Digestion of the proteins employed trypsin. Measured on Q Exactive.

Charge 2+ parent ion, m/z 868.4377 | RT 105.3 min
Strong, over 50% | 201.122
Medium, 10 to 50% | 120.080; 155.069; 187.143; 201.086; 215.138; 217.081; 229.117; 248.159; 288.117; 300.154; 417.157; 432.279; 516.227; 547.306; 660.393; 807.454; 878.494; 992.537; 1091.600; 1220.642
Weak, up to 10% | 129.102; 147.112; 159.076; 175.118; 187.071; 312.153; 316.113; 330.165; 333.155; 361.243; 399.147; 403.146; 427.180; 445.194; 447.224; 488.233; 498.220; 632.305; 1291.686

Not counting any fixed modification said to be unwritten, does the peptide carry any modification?
No, none to report.

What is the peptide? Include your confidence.
DITDAEVNAFLDALTK
Confidence: 99%

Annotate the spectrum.
120.080 -> imm. F; 129.102 -> y1-H2O; 147.112 -> y1; 159.076 -> DA-CO internal; 187.071 -> DA internal; 187.143 -> IT-CO internal; 201.086 -> AE internal; 201.122 -> a2; 215.138 -> IT internal; 217.081 -> TD internal; 229.117 -> b2; 248.159 -> y2; 288.117 -> TDA internal; 300.154 -> AEV internal; 312.153 -> b3-H2O; 316.113 -> DAE internal; 330.165 -> b3; 333.155 -> NAF internal; 361.243 -> y3; 417.157 -> TDAE internal; 427.180 -> b4-H2O; 432.279 -> y4; 445.194 -> b4; 447.224 -> AFLD internal; 488.233 -> a5; 498.220 -> b5-H2O; 516.227 -> b5; 547.306 -> y5; 660.393 -> y6; 807.454 -> y7; 878.494 -> y8; 992.537 -> y9; 1091.600 -> y10; 1220.642 -> y11; 1291.686 -> y12

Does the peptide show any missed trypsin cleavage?
Zero missed sites.

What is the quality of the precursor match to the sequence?
Calc. m/z 868.4411, error -3.9 ppm.